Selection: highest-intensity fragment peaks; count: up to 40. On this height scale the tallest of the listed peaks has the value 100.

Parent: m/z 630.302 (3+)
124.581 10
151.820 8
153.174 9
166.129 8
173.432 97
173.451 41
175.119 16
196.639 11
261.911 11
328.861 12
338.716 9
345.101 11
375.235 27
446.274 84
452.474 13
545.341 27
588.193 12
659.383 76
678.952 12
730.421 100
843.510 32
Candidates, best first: {"DNDNEEESLLANVASLR": "very strong, 99%"}
Modified residues: none
Molecular formula: C76H125N23O33
Explained intensity: 62%
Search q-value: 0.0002
From protein: Coiled-coil domain-containing protein 18 (Ccdc18, Q640L5)
Position in protein: 12-28
Protein's organism: Mus musculus
Precursor neutral mass: 1887.884 Da
Residues whose order the peaks leave open: D1-D3, N4-E5, E6-L9, S15-L16
Assignments: 175.119 (y1); 345.101 (b3); 375.235 (y3); 446.274 (y4); 545.341 (y5); 588.193 (b5); 659.383 (y6); 730.421 (y7); 843.510 (y8)

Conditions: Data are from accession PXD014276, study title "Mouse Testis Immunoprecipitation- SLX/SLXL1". Sample source (organism): Mus musculus. Conditions of this sample: material: testis lysate; treatment: SLX/SLXL1 antibody immunoprecipitation. Digestion of the proteins employed trypsin. Fragmentation technique: HCD.